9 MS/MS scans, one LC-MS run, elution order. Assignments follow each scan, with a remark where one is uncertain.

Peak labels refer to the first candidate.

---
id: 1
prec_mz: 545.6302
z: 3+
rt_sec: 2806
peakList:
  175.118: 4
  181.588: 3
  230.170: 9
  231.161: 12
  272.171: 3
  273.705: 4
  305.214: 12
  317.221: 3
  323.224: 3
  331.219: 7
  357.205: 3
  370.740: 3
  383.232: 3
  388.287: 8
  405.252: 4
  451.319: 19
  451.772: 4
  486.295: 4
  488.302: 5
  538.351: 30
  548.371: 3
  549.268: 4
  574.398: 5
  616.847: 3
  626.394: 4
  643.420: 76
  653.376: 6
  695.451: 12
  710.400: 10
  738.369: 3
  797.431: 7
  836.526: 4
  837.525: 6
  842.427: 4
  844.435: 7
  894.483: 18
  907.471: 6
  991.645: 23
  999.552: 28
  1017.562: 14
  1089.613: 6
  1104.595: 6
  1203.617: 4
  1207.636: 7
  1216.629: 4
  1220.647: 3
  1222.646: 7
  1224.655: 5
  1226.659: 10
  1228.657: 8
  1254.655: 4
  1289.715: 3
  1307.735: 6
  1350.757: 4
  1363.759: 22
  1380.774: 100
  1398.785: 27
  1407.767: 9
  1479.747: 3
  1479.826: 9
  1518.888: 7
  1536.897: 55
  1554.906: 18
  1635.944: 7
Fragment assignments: 643.420 [b3-H2O] | 999.552 [b7-H2O] | 451.319 [y1] | 1017.562 [b7] | 231.161 [b1++] | 305.214 [intact tag] | 331.219 [b3++] | 574.398 [b2] | 451.772 [b6++] | 370.740 [b4-H2O++]
Rank 1: [+304.2071]-RLSPSGN[+0.9840]S[+79.9663]K[+304.2071]
Estimated confidence: 0.30

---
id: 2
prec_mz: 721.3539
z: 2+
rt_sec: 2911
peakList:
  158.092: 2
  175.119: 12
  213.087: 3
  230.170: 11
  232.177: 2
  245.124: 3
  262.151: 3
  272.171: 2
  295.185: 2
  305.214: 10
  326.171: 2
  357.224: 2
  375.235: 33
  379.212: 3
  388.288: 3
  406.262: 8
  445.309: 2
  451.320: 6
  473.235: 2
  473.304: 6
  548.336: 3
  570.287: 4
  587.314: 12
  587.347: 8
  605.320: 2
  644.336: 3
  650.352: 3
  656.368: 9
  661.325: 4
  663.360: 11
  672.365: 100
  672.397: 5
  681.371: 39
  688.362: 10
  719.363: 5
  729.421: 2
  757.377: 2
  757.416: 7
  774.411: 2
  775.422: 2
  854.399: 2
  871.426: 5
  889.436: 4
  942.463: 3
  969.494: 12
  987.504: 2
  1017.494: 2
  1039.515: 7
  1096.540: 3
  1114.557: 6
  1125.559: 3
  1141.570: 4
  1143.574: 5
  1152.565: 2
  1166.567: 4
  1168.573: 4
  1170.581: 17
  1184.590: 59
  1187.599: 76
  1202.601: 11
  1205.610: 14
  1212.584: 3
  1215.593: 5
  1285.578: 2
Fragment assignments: 672.365 [prec-H3PO4++] | 375.235 [y3] | 587.314 [y5] | 175.119 [y1] | 969.494 [b7-H3PO4] | 305.214 [intact tag] | 688.362 [y6] | 656.368 [b4-H3PO4] | 587.347 [b3] | 757.416 [b5-H3PO4] | 473.304 [b2] | 871.426 [y8-H3PO4] | 570.287 [y5-NH3] | 245.124 [y2-NH3] | 262.151 [y2] | 942.463 [y9-H3PO4] | 757.377 [y7-H3PO4] | 445.309 [a2] | 357.224 [y3-H2O] | 473.235 [y4-NH3] | 158.092 [y1-NH3] | 326.171 [internal-PDL]
Rank 1: [+304.2071]-PANS[+79.9663]TPDLSR
Estimated confidence: 0.98

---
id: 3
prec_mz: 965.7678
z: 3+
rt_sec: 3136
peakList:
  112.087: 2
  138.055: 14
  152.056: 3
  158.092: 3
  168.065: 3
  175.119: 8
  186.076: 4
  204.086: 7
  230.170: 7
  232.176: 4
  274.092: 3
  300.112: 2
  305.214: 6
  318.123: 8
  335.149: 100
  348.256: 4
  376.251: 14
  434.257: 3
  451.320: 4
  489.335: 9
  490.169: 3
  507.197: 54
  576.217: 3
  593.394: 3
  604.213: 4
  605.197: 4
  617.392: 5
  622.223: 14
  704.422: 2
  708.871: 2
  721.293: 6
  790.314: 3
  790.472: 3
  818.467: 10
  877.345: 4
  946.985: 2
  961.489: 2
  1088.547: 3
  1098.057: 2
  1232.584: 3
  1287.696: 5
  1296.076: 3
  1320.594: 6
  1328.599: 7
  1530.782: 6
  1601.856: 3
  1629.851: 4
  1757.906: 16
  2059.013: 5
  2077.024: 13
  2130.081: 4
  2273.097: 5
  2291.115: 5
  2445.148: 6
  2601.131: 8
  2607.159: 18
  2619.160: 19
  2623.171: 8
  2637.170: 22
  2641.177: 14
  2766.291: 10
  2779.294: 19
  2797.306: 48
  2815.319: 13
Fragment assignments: 335.149 [y2] | 507.197 [y4] | 1757.906 [b13] | 622.223 [y5] | 376.251 [b1] | 818.467 [b5] | 489.335 [b2] | 175.119 [y1] | 318.123 [y2-NH3] | 1530.782 [b11] | 721.293 [y6] | 305.214 [intact tag] | 617.392 [b3] | 1287.696 [b9] | 348.256 [a1] | 604.213 [y5-H2O] | 605.197 [y5-NH3] | 1629.851 [b12] | 877.345 [y8-H2O] | 790.314 [y7-H2O] | 490.169 [y4-NH3] | 1601.856 [a12] | 790.472 [a5] | 158.092 [y1-NH3] | 704.422 [b4] | 112.087 [imm R-NH3] | 708.871 [b10++]
Rank 1: [+304.2071]-ALQSNPSERENVQY[+79.9663]SSVN[+0.9840]GDC[+57.0215]R
Estimated confidence: 0.90

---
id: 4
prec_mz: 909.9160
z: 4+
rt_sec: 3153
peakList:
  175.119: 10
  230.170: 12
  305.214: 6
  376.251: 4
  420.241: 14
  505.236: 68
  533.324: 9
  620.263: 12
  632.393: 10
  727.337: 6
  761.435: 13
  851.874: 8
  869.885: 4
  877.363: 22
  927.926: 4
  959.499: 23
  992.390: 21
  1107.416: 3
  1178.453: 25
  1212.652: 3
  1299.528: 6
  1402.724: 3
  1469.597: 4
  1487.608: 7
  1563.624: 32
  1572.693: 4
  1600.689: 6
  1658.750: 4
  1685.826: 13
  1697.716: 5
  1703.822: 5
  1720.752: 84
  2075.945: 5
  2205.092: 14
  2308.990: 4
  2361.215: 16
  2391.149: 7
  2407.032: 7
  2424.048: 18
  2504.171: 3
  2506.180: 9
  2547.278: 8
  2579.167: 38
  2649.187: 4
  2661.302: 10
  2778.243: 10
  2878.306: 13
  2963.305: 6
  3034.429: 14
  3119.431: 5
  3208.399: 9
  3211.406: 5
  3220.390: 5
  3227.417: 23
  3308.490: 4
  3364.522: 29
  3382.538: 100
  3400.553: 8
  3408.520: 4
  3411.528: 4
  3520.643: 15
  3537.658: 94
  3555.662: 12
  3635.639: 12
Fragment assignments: 505.236 [y5] | 3364.522 [b25-H3PO4] | 1178.453 [y11] | 959.499 [b6-H3PO4] | 877.363 [y8] | 992.390 [y9] | 2361.215 [b15-H3PO4] | 420.241 [b1] | 3034.429 [b21-H3PO4] | 761.435 [b4] | 1685.826 [b12-H3PO4] | 620.263 [y6] | 632.393 [b3] | 175.119 [y1] | 2778.243 [y22-H3PO4] | 533.324 [b2] | 2547.278 [b17-H3PO4] | 305.214 [intact tag] | 1600.689 [y25-NH3++] | 727.337 [internal-PRQTED] | 3119.431 [y25-H3PO4] | 2649.187 [y21-H3PO4] | 2308.990 [y18-H2O] | 1212.652 [b8-H3PO4] | 1107.416 [y10]
Rank 1: [+304.2071]-DIVEES[+79.9663]PRQTEDK[+304.2071]QDADDQEN[+0.9840]GSGER
Estimated confidence: 0.90

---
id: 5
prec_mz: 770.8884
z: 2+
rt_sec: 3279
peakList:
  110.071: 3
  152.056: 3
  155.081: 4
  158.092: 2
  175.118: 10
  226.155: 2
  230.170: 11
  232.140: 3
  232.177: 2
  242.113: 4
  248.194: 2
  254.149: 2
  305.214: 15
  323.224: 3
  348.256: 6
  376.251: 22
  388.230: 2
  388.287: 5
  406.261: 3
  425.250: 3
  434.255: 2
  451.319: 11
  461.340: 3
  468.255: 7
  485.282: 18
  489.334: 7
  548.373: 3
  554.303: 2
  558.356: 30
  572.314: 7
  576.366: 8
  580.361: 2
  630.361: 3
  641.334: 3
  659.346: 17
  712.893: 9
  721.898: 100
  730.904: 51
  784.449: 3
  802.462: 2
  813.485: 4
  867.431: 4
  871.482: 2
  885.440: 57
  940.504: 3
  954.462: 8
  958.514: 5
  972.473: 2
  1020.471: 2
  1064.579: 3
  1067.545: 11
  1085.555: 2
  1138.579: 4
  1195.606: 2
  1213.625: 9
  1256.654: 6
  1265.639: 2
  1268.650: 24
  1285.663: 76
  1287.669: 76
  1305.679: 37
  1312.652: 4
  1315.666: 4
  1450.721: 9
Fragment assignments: 721.898 [prec-H3PO4++] | 885.440 [y9] | 558.356 [b3-H3PO4] | 376.251 [b1] | 485.282 [y5] | 659.346 [y7] | 305.214 [intact tag] | 1067.545 [y11-H3PO4] | 175.118 [y1] | 954.462 [y10-H3PO4] | 489.334 [b2] | 572.314 [y6] | 468.255 [y5-NH3] | 348.256 [a1] | 958.514 [b7-H3PO4] | 867.431 [y9-H2O] | 242.113 [internal-SPG] | 155.081 [internal-PG] | 461.340 [a2] | 641.334 [y7-H2O] | 784.449 [b5-H3PO4] | 232.140 [y2] | 871.482 [b6-H3PO4] | 388.230 [y4] | 158.092 [y1-NH3] | 554.303 [y6-H2O] | 254.149 [internal-PGV]
Rank 1: [+304.2071]-AIS[+79.9663]PESSPGVGR
Estimated confidence: 0.99

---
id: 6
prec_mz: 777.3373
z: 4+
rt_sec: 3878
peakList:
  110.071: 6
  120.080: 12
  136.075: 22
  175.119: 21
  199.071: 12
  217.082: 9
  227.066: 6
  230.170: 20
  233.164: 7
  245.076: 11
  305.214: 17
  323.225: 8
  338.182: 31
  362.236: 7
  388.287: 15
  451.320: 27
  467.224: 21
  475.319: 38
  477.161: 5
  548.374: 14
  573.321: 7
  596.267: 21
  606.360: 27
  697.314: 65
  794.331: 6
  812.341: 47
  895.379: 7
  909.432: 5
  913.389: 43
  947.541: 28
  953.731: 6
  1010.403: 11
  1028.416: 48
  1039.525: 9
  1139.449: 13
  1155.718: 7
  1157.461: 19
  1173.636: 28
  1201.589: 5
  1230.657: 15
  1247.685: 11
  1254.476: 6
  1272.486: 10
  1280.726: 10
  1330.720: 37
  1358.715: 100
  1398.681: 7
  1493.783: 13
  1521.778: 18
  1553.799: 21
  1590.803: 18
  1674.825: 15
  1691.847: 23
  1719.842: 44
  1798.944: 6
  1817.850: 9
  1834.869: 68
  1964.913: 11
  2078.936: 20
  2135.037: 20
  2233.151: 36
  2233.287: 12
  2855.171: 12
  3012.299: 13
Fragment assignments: 697.314 [y5] | 1028.416 [y8] | 812.341 [y6] | 913.389 [y7] | 475.319 [b2] | 338.182 [y2] | 947.541 [b7] | 606.360 [b3] | 136.075 [imm Y] | 596.267 [y4] | 175.119 [y1] | 467.224 [y3] | 1157.461 [y9] | 305.214 [intact tag] | 1139.449 [y9-H2O] | 1010.403 [y8-H2O] | 1272.486 [y10] | 895.379 [y7-H2O] | 362.236 [b1] | 794.331 [y6-H2O] | 1254.476 [y10-H2O]
Rank 1: [+304.2071]-GLMAGGRP[+15.9949]EGQY[+79.9663]SEDEDTDTEEYR isolated at M+1
Estimated confidence: 0.85

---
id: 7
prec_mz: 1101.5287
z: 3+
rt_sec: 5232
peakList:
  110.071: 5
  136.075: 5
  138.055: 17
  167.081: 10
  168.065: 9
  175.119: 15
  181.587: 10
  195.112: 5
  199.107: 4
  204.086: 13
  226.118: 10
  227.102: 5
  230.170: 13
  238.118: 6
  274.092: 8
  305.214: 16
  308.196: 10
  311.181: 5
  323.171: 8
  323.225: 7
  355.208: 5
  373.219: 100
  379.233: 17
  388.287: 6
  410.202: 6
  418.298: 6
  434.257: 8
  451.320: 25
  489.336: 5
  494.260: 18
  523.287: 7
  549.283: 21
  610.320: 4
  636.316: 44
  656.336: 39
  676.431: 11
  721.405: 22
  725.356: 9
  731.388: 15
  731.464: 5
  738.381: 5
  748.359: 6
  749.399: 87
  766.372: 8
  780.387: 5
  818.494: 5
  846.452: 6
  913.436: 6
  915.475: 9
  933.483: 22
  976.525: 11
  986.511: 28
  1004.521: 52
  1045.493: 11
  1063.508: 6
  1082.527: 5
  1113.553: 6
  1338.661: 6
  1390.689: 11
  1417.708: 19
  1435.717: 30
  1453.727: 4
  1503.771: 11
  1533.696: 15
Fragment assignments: 373.219 [y3] | 749.399 [b4] | 1004.521 [b7] | 636.316 [b3] | 656.336 [y6] | 1435.717 [y14-H3PO4] | 986.511 [b7-H2O] | 933.483 [b6] | 721.405 [a4] | 549.283 [b2] | 494.260 [internal-PPLAN[+0.9840]] | 379.233 [internal-APPL] | 305.214 [intact tag] | 731.388 [b4-H2O] | 1533.696 [y14] | 175.119 [y1] | 976.525 [a7] | 226.118 [internal-QP] | 308.196 [internal-PPL] | 915.475 [b6-H2O] | 725.356 [y7-H2O] | 434.257 [b1] | 323.171 [internal-QPP] | 523.287 [internal-PPQSL] | 913.436 [y9-H3PO4] | 846.452 [b5] | 1113.553 [y11-H3PO4] | 410.202 [internal-SQPP] | 1338.661 [y13-H3PO4] | 355.208 [y3-H2O] | 195.112 [internal-PP] | 199.107 [internal-PT]
Rank 1: [+304.2071]-EDSLPSAPPLAN[+0.9840]GSQPPQSLS[+79.9663]TSPADPTR
Estimated confidence: 0.80
Alternative assignments: [+304.2071]-EDSLPSAPPLANGSQPPQSLSTS[+79.9663]PADPTR isolated at M+1 [0.05]

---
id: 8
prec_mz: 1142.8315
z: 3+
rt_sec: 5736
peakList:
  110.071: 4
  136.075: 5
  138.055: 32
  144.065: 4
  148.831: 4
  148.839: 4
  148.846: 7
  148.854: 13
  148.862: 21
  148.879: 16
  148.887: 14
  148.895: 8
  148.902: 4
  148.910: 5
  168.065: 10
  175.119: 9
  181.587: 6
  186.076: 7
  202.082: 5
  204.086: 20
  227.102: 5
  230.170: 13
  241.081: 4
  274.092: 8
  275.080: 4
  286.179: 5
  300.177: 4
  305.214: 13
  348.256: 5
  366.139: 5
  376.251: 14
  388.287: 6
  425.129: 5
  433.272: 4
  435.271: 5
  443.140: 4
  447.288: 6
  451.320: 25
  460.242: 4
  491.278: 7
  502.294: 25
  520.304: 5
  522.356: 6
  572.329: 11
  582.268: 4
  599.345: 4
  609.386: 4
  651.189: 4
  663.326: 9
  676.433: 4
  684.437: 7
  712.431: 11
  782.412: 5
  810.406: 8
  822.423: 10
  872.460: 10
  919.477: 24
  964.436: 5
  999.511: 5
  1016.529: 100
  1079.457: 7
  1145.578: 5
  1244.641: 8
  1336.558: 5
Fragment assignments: 1016.529 [y8] | 502.294 [b3-H3PO4] | 919.477 [y7] | 376.251 [b1] | 305.214 [intact tag] | 712.431 [b5-H3PO4] | 572.329 [y4] | 822.423 [y6] | 872.460 [b6-H3PO4] | 175.119 [y1] | 810.406 [b5] | 1244.641 [y10] | 782.412 [a5] | 202.082 [internal-NS] | 435.271 [y3] | 136.075 [imm Y] | 227.102 [internal-EP] | 999.511 [y8-NH3] | 348.256 [a1] | 1145.578 [y9] | 599.345 [b4-H3PO4] | 275.080 [internal-C[+57.0215]N] | 433.272 [b2] | 110.071 [imm H] | 582.268 [internal-PPSYH] | 460.242 [y7++]
Rank 1: [+304.2071]-AGS[+79.9663]PLC[+57.0215]NSNLQDS[+79.9663]EEDVEPPSYHLFR isolated at M+1
Estimated confidence: 0.50
Alternative assignments: [+304.2071]-AGS[+79.9663]PLC[+57.0215]NS[+79.9663]NLQDSEEDVEPPSYHLFR isolated at M+1 [0.45]

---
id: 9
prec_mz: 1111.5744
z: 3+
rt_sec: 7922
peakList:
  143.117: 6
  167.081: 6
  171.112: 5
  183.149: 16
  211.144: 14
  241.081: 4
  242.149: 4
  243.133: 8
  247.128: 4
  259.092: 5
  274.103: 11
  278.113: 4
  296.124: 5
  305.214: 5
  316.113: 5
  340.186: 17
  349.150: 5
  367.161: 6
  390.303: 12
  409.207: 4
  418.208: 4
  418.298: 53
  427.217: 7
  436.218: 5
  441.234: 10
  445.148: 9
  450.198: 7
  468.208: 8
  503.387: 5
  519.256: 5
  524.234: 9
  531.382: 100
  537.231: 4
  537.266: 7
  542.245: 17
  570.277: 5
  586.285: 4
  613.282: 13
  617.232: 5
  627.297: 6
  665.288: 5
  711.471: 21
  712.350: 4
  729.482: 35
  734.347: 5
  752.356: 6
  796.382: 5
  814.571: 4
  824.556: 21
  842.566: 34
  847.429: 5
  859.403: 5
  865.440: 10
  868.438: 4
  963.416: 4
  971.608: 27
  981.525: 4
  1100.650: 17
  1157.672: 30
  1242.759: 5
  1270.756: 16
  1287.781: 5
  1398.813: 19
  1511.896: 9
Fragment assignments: 531.382 [b2] | 418.298 [b1] | 729.482 [b4] | 842.566 [b5] | 1157.672 [b8] | 971.608 [b6] | 711.471 [b4-H2O] | 824.556 [b5-H2O] | 1398.813 [b10] | 542.245 [internal-PLESD] | 1100.650 [b7] | 340.186 [internal-PLE] | 183.149 [internal-IP-CO] | 1270.756 [b9] | 211.144 [internal-IP] | 613.282 [internal-PLESDA] | 390.303 [a1] | 274.103 [internal-SDA] | 441.234 [internal-PTLE] | 1511.896 [b11] | 243.133 [internal-LE] | 427.217 [internal-PLES] | 143.117 [internal-GL-CO] | 627.297 [internal-PTLEEG] | 316.113 [internal-EEG] | 305.214 [intact tag] | 1242.759 [a9] | 503.387 [a2] | 570.277 [internal-PTLEE] | 859.403 [y8] | 171.112 [internal-GL] | 259.092 [internal-EE] | 247.128 [y2] | 242.149 [internal-LQ] | 241.081 [internal-EE-H2O] | 586.285 [internal-PTATSQ] | 814.571 [a5]
Rank 1: [+304.2071]-IIPTLEEGLQLPS[+79.9663]PTATSQLPLESDAVE
Estimated confidence: 0.55
Alternative assignments: [+304.2071]-IIPTLEEGLQLPSPTATS[+79.9663]QLPLESDAVE [0.15]; [+304.2071]-IIPTLEEGLQLPSPTAT[+79.9663]SQLPLESDAVE [0.10]; [+304.2071]-IIPTLEEGLQLPSPT[+79.9663]ATSQLPLESDAVE [0.05]

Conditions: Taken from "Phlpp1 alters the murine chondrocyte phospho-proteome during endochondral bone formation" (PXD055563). Sample species: Mus musculus. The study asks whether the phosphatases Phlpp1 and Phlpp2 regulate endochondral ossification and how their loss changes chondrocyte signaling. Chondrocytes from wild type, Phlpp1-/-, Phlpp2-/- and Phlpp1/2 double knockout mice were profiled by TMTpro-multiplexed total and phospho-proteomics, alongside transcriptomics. The sample: material: chondrocytes; extract: phosphopeptide enriched (Fe-NTA); fraction: 11. Protease: trypsin. Recorded on Orbitrap Fusion Lumos.